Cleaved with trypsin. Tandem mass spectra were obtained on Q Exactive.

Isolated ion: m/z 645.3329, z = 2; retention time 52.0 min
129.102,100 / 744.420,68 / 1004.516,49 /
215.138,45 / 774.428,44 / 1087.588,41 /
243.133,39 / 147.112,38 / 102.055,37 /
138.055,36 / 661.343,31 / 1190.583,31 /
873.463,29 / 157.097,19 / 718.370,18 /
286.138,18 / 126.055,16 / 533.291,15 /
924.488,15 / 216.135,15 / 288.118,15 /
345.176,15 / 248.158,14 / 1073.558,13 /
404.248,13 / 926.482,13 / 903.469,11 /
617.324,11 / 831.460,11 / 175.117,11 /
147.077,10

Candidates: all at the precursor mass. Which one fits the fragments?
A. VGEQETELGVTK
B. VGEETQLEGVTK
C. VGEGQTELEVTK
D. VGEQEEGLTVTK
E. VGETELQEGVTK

The answer is E.

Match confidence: 99%
Ions assigned:
- imm(E), 102.055
- a2, 129.102
- y1, 147.112
- b2, 157.097
- int(EL-CO), 215.138
- int(EL), 243.133
- y2, 248.158
- b3, 286.138
- int(GET), 288.118
- y4, 404.248
- y5, 533.291
- y6, 661.343
- y7, 774.428
- y8, 903.469
- y9, 1004.516
- y11, 1190.583